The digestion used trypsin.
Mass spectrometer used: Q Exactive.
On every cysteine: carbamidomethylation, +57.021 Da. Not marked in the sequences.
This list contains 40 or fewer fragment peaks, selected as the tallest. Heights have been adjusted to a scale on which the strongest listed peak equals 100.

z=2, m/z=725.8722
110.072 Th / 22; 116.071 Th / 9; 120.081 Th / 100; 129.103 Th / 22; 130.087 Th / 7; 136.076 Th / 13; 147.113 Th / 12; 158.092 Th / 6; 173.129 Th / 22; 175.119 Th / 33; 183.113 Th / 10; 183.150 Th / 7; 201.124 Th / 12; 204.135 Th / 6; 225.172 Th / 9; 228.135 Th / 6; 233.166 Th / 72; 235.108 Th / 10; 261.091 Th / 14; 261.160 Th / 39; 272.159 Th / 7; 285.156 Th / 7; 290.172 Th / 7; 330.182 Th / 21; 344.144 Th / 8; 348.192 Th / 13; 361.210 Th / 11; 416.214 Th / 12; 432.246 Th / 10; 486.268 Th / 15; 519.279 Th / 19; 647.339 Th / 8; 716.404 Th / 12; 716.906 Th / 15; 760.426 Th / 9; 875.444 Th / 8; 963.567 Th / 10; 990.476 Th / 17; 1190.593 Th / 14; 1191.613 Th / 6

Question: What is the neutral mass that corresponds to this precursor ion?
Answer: Neutral mass = 2 × (m/z − 1.00728) = 1449.730 Da.

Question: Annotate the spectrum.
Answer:
  120.081 imm(F)
  129.103 y1-H2O
  130.087 y1-NH3
  147.113 y1
  173.129 internal SI-CO
  183.113 internal SI-H2O
  201.124 internal SI
  233.166 a2
  235.108 internal FS
  261.160 b2
  272.159 y2-H2O
  290.172 y2
  330.182 b3-H2O
  344.144 internal IDD
  348.192 b3
  361.210 y3
  432.246 y4
  519.279 y5
  647.339 y6
  760.426 y7
  875.444 y8
  990.476 y9
  1190.593 y11

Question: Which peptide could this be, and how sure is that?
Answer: IFSIDDLQSAAE(me)K
Certainty: fairly high, 90%

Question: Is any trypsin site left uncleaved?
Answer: Count: 0.